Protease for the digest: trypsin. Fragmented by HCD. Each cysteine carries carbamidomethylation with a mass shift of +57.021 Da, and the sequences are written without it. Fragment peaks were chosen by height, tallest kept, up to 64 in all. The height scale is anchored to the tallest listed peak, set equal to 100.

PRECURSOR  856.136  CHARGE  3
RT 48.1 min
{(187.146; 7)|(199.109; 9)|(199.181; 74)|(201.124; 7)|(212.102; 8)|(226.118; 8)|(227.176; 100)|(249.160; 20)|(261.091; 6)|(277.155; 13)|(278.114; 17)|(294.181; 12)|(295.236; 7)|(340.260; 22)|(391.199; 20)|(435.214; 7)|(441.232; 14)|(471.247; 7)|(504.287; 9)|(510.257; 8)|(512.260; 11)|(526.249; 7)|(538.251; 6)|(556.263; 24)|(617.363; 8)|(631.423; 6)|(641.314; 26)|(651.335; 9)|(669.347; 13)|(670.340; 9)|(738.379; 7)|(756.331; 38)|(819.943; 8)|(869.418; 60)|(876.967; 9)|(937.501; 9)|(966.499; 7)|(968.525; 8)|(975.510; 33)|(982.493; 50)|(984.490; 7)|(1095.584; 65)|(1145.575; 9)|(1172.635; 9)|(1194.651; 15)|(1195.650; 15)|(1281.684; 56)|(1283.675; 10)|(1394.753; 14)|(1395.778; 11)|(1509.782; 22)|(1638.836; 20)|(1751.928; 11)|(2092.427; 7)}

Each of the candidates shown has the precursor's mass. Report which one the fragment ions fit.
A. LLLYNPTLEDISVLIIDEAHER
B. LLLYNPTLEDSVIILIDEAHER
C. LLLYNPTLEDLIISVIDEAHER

Answer: A (LLLYNPTLEDISVLIIDEAHER). Ion matches (b and y): 17 for A, 15 for B and 14 for C.

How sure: firm
Interpreted peaks: {"199.109": "internal PT", "199.181": "a2", "201.124": "internal IS", "212.102": "internal NP", "227.176": "b2", "249.160": "internal LY-CO", "277.155": "internal LY", "278.114": "internal YN", "340.260": "b3", "391.199": "internal LYN", "435.214": "y7^2", "441.232": "internal PTLE", "471.247": "internal LEDI", "504.287": "internal LLYN", "512.260": "y4", "556.263": "internal PTLED", "617.363": "b5", "669.347": "internal PTLEDI", "756.331": "y6", "869.418": "y7", "966.499": "y17-H2O^2", "975.510": "y17^2", "982.493": "y8", "1095.584": "y9", "1172.635": "b10", "1194.651": "y10", "1195.650": "y10 13C", "1281.684": "y11", "1394.753": "y12", "1509.782": "y13", "1638.836": "y14", "1751.928": "y15"}